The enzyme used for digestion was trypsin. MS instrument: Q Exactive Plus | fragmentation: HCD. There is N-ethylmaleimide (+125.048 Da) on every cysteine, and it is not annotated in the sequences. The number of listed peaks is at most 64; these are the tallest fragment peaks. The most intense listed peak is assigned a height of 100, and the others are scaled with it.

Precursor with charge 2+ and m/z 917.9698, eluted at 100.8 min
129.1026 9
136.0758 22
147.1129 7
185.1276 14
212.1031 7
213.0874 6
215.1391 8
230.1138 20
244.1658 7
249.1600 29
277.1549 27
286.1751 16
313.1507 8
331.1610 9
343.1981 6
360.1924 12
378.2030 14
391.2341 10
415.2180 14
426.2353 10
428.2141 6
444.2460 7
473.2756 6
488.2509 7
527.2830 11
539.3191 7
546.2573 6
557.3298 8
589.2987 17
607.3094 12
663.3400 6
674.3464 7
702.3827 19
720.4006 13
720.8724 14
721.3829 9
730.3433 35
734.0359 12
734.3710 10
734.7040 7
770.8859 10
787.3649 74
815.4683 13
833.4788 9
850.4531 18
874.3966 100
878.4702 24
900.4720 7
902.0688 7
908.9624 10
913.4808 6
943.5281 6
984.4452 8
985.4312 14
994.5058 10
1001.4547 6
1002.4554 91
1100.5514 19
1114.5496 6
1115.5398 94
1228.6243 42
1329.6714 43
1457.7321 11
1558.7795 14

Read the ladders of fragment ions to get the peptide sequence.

Neutral precursor mass: 1833.925 Da, from m/z 917.9698 at charge 2+.

y series, read from the C-terminus, beginning at water plus a proton (19.018):
y1 185.1276: +166.1098 = R(+10.01)
y2 286.1751: +101.0475 = T
y3 415.2180: +129.0429 = E
y4 546.2573: +131.0393 = M
y6 730.3433: +184.0860 = a gap that may be P + S (this step gives no order)
y7 787.3649: +57.0216 = G
y8 874.3966: +87.0317 = S
y9 1002.4554: +128.0588 = Q
y10 1115.5398: +113.0844 = L/I
y11 1228.6243: +113.0845 = L/I
y12 1329.6714: +101.0471 = T
y13 1457.7321: +128.0607 = Q
y14 1558.7795: +101.0474 = T
Final y -> MH+: 276.15 = a gap that may be L/I + Y (this step gives no order)

b series from the N-terminal end, starting value H+ (1.007):
b2 277.1549: +276.1476 = a gap that may be L/I + Y (this step gives no order)
b3 378.2030: +101.0481 = T
b5 607.3094: +229.1064 = a gap that may be Q + T (this step gives no order)
b6 720.4006: +113.0912 = L/I
b7 833.4788: +113.0782 = L/I

These steps get as far as <276.1476>TQTLLQSG<184.0860>METR(+10), leaving the gaps open. Leu and Ile weigh the same, so both are written L.

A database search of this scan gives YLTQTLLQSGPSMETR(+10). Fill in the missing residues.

YL accounts for the 276.1476 gap (calc. 276.147).
PS accounts for the 184.0860 gap (calc. 184.085).
Peptide mass: 1833.917 Da (calculated).

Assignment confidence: secure
Matched peaks:
874.3966 → y8
1115.5398 → y10
1002.4554 → y9
787.3649 → y7
1329.6714 → y12
1228.6243 → y11
730.3433 → y6
249.1600 → a2
277.1549 → b2
136.0758 → imm. Y
230.1138 → int. TQ
702.3827 → b6-H2O
589.2987 → b5-H2O
286.1751 → y2
415.2180 → y3
985.4312 → y9-NH3
185.1276 → y1
1558.7795 → y14
378.2030 → b3
720.4006 → b6
815.4683 → b7-H2O
607.3094 → b5
360.1924 → b3-H2O
1457.7321 → y13
770.8859 → y14-H2O^2+
908.9624 → precursor-H2O^2+
331.1610 → int. TQT
833.4788 → b7
313.1507 → int. TQT-H2O
984.4452 → y9-H2O
215.1391 → int. LT
212.1031 → int. TQ-H2O
444.2460 → int. LTQT
488.2509 → b4-H2O
343.1981 → int. LTQ
943.5281 → b8-H2O
546.2573 → y4